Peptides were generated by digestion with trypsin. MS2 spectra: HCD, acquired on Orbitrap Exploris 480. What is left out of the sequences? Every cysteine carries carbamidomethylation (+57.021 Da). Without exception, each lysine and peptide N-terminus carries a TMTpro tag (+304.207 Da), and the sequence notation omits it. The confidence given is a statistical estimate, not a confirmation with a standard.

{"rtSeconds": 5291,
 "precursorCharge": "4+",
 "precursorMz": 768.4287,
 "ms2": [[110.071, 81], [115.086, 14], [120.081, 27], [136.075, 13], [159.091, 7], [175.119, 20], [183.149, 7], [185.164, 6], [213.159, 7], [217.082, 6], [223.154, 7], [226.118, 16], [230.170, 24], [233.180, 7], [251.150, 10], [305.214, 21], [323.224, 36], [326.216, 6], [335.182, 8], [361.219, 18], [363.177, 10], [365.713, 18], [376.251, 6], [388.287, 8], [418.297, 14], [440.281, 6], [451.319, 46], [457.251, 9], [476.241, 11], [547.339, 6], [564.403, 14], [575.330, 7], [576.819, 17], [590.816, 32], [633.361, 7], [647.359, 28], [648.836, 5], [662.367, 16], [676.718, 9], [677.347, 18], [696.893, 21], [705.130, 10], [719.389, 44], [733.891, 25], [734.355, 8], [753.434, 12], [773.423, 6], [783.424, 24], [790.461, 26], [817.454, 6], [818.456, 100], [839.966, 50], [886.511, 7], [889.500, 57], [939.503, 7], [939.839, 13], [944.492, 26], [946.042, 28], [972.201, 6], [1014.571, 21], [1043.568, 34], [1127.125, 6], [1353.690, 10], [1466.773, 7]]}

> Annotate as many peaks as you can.
y1+ +R at 175.119 | y3+ +VS at 361.219 | y4+ +D at 476.241 | y9++ at 648.836 | y10+ +G at 1353.690 | y10++ at 677.347 | y11+ +L at 1466.773 | y11++ at 733.891 | y12++ +V at 783.424 | y13++ +L at 839.966 | y14++ +V at 889.500 | y15++ +L at 946.042 | y16++ +H at 1014.571 | y16+++ at 676.718 | y18++ +PQ at 1127.125 | b1+ +I at 418.297 | b2+ +E at 547.339 | b3+ +D at 662.367 | b4+ +G at 719.389 | b5+ +V at 818.456 | b7+ +PQ at 1043.568 | b8++ +H at 590.816 | b9++ +L at 647.359 | b10++ +V at 696.893 | b11++ +L at 753.434 | a5+ at 790.461 | int. LV-CO at 185.164 | int. LV at 213.159 | int. SQ(deam) at 217.082 | int. HL-CO at 223.154 | int. PQ at 226.118 | int. HL at 251.150 | int. PQH at 363.177 | int. PQHLV at 575.330 | Imm-H at 110.071 | intact tag at 305.214

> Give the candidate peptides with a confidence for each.
IEDGVPQHLVLVLGGKSQ(deam)DDVSR
Chance of being right: 90%

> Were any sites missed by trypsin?
n = 1; after K16.

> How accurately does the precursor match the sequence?
Using the theoretical m/z of 768.4312, one obtains an error of -3.2 ppm.

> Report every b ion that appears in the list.
b1, b2, b3, b4, b5, b7, b8, b9, b10 and b11.

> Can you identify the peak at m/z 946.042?
Ion y15++ is the peak at m/z 946.042: the last 15 residues (LVLVLGGKSQDDVSR), charge 2+.